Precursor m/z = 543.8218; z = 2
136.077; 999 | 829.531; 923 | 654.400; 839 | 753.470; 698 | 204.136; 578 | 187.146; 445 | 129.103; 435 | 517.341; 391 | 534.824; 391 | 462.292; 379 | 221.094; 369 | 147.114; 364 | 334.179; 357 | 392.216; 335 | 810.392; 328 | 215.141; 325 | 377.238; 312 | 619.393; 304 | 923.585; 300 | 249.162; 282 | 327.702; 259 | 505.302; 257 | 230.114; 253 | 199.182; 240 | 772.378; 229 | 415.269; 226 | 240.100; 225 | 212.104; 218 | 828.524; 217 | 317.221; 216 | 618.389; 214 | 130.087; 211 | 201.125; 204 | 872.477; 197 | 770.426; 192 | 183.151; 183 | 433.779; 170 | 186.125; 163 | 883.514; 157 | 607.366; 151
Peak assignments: [(129.103, "y1-H2O+"), (130.087, "y1-NH3+"), (136.077, "imm Y"), (147.114, "y1+"), (186.125, "y2-H2O+"), (201.125, "internal-SL"), (204.136, "y2+"), (221.094, "b2+"), (317.221, "y3+"), (327.702, "y6++"), (334.179, "b3+"), (377.238, "y7++"), (433.779, "y8++"), (462.292, "y9++"), (517.341, "y5+"), (654.400, "y6+"), (753.470, "y7+"), (770.426, "b7+"), (883.514, "b8+")]
Proposed sequence: YGIVHSLIGK, 99%
Modifications: none; Elemental formula: C51H83N13O13; Calculated monoisotopic mass: 1085.6233 Da; Share of listed intensity explained: 54%; Backbone bonds with an ion: 8 of 9; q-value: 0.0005; Order not shown by the fragments: S6-L7

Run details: The proteins were cleaved with trypsin. Fragmentation: HCD; instrument: Orbitrap Fusion Lumos.